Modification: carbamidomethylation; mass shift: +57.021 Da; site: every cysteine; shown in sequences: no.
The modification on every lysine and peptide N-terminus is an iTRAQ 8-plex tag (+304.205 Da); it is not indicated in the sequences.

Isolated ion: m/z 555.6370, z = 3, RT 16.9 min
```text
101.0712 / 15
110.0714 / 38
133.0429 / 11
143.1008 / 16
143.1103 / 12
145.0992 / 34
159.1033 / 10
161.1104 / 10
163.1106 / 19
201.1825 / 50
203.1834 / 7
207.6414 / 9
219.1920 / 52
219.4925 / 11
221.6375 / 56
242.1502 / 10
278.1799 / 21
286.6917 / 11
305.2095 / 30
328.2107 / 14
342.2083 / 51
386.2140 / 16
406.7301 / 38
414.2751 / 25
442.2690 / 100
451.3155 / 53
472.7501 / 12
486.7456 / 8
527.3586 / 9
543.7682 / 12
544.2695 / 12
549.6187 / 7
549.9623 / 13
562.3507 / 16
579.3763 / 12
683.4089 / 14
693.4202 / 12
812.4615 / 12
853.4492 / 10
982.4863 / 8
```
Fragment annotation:
| m/z | ion |
|---|---|
| 451.3155 | y1 +K |
| 579.3763 | y2 +Q |
| 693.4202 | y3 +N |
| 853.4492 | y4 +C |
| 982.4863 | y5 +E |
| 442.2690 | b1 +H |
| 221.6375 | b1++ |
| 278.1799 | b2++ +L |
| 683.4089 | b3 +Q |
| 342.2083 | b3++ |
| 812.4615 | b4 +E |
| 406.7301 | b4++ |
| 486.7456 | b5++ +C |
| 543.7682 | b6++ +N |
| 562.3507 | y2-NH3 |
| 414.2751 | a1 |
| 527.3586 | a2 |
| 549.9623 | precursor-NH3+++ |
| 242.1502 | int(LQ) |
| 101.0712 | immonium Q |
| 110.0714 | immonium H |
| 133.0429 | immonium C(cam) |
| 305.2095 | whole tag |
| 544.2695 | b6++ 13C |
Best match: HLQECNQK, confident
PTMs: only the fixed ones; Molecular formula: C56[13C]14H117N21[15N]2O21S; Precursor mass error: -2.0 ppm; Intensity explained: 67%; Stretches of unproven order: none

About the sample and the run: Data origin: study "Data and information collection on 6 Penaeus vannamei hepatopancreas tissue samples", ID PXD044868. Sample source (organism): Penaeus vannamei. Recorded for this sample: material: hepatopancreas; treatment: white spot syndrome virus infection; time: 12 h post infection. Protease used: trypsin. Acquired on Q Exactive HF.